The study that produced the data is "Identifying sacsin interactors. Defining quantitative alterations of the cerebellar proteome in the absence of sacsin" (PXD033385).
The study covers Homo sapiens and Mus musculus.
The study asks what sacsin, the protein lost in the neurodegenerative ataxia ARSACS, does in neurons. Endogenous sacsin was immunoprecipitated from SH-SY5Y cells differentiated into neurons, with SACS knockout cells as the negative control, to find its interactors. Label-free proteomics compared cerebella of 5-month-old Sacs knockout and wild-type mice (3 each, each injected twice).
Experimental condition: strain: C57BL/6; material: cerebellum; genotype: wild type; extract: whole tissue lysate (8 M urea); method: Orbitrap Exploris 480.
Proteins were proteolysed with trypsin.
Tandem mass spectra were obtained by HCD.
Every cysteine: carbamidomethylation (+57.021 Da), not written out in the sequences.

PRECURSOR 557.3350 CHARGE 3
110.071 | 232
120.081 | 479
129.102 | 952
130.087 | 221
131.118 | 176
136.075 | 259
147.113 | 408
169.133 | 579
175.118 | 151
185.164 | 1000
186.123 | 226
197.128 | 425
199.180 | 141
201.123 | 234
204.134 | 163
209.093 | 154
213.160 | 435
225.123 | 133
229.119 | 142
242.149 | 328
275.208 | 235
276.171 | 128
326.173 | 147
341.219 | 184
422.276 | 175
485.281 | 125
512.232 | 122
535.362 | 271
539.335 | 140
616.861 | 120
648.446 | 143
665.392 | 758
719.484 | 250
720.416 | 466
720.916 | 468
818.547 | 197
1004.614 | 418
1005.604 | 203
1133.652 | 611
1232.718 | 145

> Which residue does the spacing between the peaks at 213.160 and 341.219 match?
The spacing of 128.059 matches glutamine (Q), whose residue mass is 128.059.

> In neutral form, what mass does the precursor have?
1668.983 Da, obtained as 3 × (m/z − 1.00728).

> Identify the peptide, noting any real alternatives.
VLQPVEGEVAILFKK (99%)

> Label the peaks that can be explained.
185.164 -> a2 | 129.102 -> y1-H2O | 665.392 -> y12 2+ | 1133.652 -> y10 | 169.133 -> internal-PV-CO | 120.081 -> F immonium | 720.916 -> y13-NH3 2+ | 720.416 -> y13-H2O 2+ | 213.160 -> b2 | 197.128 -> internal-PV | 1004.614 -> y9 | 147.113 -> y1 | 242.149 -> internal-LQ | 535.362 -> y4 | 719.484 -> y6 | 275.208 -> y2 | 201.123 -> internal-VE-CO | 130.087 -> y1-NH3 | 818.547 -> y7 | 341.219 -> b3 | 422.276 -> y3 | 326.173 -> internal-PVE | 1232.718 -> y11 | 648.446 -> y5 | 229.119 -> internal-VE | 276.171 -> internal-FK | 512.232 -> internal-PVEGE | 616.861 -> y11 2+

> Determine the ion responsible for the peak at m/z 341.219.
m/z 341.219 represents b3, namely the first 3 residues (VLQ), charge 1+.

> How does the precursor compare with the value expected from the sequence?
The error is +1.0 ppm, given a calculated m/z of 557.3344.

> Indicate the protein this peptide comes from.
CD166 antigen (Alcam, Q61490, Mus musculus), residues 176 to 190.